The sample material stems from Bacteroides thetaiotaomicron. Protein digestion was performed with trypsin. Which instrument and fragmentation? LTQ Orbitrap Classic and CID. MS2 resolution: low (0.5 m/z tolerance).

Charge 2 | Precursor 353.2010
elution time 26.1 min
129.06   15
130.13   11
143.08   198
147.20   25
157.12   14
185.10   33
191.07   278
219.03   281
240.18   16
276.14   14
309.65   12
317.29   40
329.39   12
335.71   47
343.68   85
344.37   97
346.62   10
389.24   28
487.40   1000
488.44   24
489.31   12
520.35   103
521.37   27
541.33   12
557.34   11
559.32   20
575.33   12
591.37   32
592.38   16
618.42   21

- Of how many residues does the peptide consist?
  Number of residues: 7.

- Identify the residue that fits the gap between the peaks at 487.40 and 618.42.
  The distance between the peaks is 131.02, which fits the residue mass of methionine (M), 131.04.

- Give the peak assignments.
  y(1) = 147.20, y(3) = 317.29, y(5) = 487.40, y(6) = 618.42, b(2) = 219.03, b(4) = 389.24, b(6) = 559.32, a(2) = 191.07, parent-H2O^2 = 344.37, y(5) M+1 = 488.44

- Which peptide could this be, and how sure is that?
  SMGIAVK (confidence 98%)

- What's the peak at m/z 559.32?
  m/z 559.32 is labelled b(6), which refers to the first 6 residues (SMGIAV), charge 1+.

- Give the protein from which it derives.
  Large ribosomal subunit protein uL11 (rplK, Q8A465), residues 134 to 140.

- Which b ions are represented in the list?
  b2, b4 and b6.

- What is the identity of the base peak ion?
  You are looking at y(5) at m/z 487.40, which corresponds to the last 5 residues (GIAVK), charge 1+.